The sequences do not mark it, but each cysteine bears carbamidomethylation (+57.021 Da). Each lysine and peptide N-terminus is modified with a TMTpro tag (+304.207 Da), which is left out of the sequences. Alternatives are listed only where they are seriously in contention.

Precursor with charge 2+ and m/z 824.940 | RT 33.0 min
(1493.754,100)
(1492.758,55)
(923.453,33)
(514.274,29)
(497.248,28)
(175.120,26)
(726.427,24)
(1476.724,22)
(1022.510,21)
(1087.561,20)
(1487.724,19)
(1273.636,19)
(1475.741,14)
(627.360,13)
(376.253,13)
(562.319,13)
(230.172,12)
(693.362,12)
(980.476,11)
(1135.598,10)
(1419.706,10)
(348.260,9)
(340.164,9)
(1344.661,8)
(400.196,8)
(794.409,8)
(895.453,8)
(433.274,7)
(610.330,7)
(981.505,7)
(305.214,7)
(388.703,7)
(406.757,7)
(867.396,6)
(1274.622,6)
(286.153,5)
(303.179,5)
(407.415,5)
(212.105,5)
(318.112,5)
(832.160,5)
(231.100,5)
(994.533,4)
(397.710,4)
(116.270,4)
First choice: AGEMTEVLPNQR (confidence 99%)
Modifications: only the fixed ones
Calculated mass: 1647.8575 Da
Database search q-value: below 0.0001
Protein match: SEC14-like protein 2 (Sec14l2, Q99J08)
Organism: Mus musculus
Stretches of unproven order: P9-N10
Explained peaks:
(1493.754,100) [unassigned]
(1492.758,55) [unassigned]
(923.453,33) [b(6)]
(514.274,29) [y(4)]
(497.248,28) [y(4)-17]
(175.120,26) [y(1)]
(726.427,24) [y(6)]
(1476.724,22) [unassigned]
(1022.510,21) [b(7)]
(1087.561,20) [y(9)]
(1487.724,19) [unassigned]
(1273.636,19) [y(11)]
(1475.741,14) [unassigned]
(627.360,13) [y(5)]
(376.253,13) [b(1)]
(562.319,13) [b(3)]
(230.172,12) [unassigned]
(693.362,12) [b(4)]
(980.476,11) [unassigned]
(1135.598,10) [b(8)]
(1419.706,10) [unassigned]
(348.260,9) [a(1)]
(340.164,9) [internal-PNQ]
(1344.661,8) [unassigned]
(400.196,8) [y(3)-17]
(794.409,8) [b(5)]
(895.453,8) [a(6)]
(433.274,7) [b(2)]
(610.330,7) [y(5)-17]
(981.505,7) [unassigned]
(305.214,7) [intact tag]
(388.703,7) [unassigned]
(406.757,7) [unassigned]
(867.396,6) [unassigned]
(1274.622,6) [unassigned]
(286.153,5) [y(2)-17]
(303.179,5) [y(2)]
(407.415,5) [unassigned]
(212.105,5) [internal-PN]
(318.112,5) [internal-GEM]
(832.160,5) [unassigned]
(231.100,5) [internal-TE]
(994.533,4) [unassigned]
(397.710,4) [unassigned]
(116.270,4) [unassigned]

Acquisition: Species of origin: Mus musculus. Chronic restraint stress was used to model depression in mice, and proteins of the medial prefrontal cortex were compared between stressed and control mice by TMT-labelled quantitative proteomics. Differential proteins were analysed for functional enrichment, pointing to synaptic function, autophagy and Wnt2b/beta-catenin signalling. Digestion of the proteins employed trypsin. Note that the instrument was Orbitrap Fusion Lumos.